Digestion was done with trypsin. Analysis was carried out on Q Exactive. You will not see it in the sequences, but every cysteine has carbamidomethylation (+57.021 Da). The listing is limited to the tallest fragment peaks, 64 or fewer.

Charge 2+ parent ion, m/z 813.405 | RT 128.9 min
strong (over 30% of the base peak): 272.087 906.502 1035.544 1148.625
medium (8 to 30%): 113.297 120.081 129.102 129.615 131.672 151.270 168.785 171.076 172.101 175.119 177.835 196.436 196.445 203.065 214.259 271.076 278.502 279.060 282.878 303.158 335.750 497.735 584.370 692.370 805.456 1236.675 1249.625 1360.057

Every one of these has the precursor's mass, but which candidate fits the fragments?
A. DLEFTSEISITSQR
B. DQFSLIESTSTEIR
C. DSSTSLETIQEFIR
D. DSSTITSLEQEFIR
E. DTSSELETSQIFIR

C
Per candidate, the matched b and y ions number 1 for A, 3 for B, 7 for C, 3 for D and 1 for E.

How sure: 0.99
Peaks accounted for: 1035.54 y8, 906.50 y7, 272.09 b3-H2O, 1148.63 y9, 692.37 y5, 175.12 y1, 805.46 y6, 120.08 imm. F, 203.07 b2